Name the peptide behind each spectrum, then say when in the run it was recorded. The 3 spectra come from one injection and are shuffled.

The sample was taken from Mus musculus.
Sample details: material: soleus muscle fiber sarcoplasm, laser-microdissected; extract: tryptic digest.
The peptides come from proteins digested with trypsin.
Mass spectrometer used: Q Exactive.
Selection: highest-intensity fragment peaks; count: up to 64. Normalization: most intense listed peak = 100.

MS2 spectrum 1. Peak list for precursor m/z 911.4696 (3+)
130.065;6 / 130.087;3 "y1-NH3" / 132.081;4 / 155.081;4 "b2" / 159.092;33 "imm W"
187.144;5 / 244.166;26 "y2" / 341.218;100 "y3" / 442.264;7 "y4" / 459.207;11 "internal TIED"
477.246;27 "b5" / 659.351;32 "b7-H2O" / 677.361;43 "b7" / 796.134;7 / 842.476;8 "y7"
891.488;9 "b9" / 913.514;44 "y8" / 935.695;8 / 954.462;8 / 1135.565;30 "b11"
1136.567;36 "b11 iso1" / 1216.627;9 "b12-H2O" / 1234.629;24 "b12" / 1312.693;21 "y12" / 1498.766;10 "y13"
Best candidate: PGPPQTVTIEDVWGENVALTWTPPK - confident, 99%
Elution time: 97.7 minutes

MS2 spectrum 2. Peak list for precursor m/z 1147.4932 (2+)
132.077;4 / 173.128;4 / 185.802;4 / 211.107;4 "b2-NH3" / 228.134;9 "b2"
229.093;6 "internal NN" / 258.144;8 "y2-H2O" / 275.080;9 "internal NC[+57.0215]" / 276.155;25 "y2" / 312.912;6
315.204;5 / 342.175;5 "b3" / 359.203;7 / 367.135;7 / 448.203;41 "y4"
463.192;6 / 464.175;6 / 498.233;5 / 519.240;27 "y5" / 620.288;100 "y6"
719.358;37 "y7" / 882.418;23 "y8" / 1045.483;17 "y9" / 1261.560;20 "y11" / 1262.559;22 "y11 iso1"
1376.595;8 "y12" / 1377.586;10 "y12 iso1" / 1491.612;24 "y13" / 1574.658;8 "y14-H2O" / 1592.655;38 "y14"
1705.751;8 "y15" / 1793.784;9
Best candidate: INNC[+57.0215]SLTDDSEYYVTAGDEK - confident, 99%
Elution time: 56.8 minutes

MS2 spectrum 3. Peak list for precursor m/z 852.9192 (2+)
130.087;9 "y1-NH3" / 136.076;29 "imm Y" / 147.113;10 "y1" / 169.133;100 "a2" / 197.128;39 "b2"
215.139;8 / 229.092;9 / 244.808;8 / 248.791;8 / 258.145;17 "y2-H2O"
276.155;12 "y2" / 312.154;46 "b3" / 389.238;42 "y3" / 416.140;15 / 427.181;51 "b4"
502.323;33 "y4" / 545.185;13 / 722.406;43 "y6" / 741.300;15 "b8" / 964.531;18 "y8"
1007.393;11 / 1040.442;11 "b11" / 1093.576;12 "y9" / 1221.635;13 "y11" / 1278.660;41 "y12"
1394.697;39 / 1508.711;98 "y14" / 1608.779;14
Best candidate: PVDDGGAEIEGYILEK - confident, 99%
Elution time: 70.3 minutes